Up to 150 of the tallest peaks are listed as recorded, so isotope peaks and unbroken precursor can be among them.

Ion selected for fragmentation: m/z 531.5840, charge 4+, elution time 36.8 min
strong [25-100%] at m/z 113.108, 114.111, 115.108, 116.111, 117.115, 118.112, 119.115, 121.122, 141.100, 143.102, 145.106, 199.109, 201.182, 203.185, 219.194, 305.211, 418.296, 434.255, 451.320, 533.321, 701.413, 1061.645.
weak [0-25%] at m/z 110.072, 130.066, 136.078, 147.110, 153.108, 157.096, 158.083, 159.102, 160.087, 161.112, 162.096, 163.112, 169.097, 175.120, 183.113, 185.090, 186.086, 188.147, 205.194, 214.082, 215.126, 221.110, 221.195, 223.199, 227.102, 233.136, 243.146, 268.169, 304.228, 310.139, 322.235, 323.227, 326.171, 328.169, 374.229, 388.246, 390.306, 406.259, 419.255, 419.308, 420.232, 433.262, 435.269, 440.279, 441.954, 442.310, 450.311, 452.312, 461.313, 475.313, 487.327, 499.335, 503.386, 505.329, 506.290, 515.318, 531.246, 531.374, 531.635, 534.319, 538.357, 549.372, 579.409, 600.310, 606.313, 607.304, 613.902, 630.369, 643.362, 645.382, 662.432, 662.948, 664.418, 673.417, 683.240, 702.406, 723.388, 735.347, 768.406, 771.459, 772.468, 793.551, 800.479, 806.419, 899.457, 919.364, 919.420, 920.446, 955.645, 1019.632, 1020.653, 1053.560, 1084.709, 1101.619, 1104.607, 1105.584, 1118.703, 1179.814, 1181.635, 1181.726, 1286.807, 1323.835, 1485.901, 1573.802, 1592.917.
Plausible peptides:
1. [iTRAQ8plex]-EVPAVPETLK[iTRAQ8plex]K[iTRAQ8plex]: 99%
Formula: C76[13C]21H167N22[15N]3O26 | Calculated mass: 2122.3130 Da | Share of listed intensity explained: 43% | Bonds covered: 9 of 10 | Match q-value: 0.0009 | From protein: Large ribosomal subunit protein uL30 (RPL7, P18124) | Protein positions: 10-20 | Taxon: Homo sapiens | Observed mass: 2122.307 Da | Order taken from the database: T8-L9
Peak identities: 451.320 y1, 442.310 y2^2+, 549.372 y4^2+, 613.902 y5^2+, 1323.835 y6, 662.432 y6^2+, 441.954 y6^3+, 434.255 b1, 533.321 b2, 630.369 b3, 701.413 b4, 800.479 b5, 515.318 b2-H2O, 406.259 a1, 505.329 a2, 673.417 a4, 326.171 VPE internal, 305.211 intact tag, 113.108 tag reporter, 114.111 tag reporter, 115.108 tag reporter, 116.111 tag reporter, 117.115 tag reporter, 118.112 tag reporter, 119.115 tag reporter, 121.122 tag reporter

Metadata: Organism: Homo sapiens. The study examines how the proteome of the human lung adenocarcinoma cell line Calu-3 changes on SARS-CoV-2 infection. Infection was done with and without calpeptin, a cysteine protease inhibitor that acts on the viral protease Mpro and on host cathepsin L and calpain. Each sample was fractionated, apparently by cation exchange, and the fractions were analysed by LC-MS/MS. Recorded for this sample: strain: Calu-3; material: cells. The protein sample was treated with trypsin for digestion. Spectrometer: TripleTOF 5600.